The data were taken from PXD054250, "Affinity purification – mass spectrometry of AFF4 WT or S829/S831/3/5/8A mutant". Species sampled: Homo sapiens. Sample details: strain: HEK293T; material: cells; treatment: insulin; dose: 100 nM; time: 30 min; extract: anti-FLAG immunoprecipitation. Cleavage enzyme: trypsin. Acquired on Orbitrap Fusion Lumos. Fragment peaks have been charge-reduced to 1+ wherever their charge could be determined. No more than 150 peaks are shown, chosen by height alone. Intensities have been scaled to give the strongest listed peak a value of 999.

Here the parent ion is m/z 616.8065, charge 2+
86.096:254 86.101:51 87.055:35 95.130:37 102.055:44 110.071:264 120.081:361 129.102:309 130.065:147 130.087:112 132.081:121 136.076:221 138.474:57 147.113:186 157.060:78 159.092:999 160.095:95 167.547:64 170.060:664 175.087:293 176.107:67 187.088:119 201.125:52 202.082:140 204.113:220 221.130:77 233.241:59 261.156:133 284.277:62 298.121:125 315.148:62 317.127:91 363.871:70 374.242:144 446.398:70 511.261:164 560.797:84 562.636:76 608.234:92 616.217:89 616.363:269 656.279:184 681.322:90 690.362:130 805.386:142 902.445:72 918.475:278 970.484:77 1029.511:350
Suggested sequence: WQLDNW[+15.9949]LNK
Estimated probability: 0.70
Not ruled out: other, probability 0.30
Observed mass: 1231.598 Da
Fragment annotation: {"86.096": "L/I immonium", "87.055": "N immonium", "129.102": "y1-H2O", "130.087": "y1-NH3", "147.113": "y1", "159.092": "W immonium", "160.095": "W immonium iso1", "261.156": "y2", "298.121": "b2-NH3", "315.148": "b2", "374.242": "y3", "690.362": "y5", "805.386": "y6", "918.475": "y7", "1029.511": "y8-NH3"}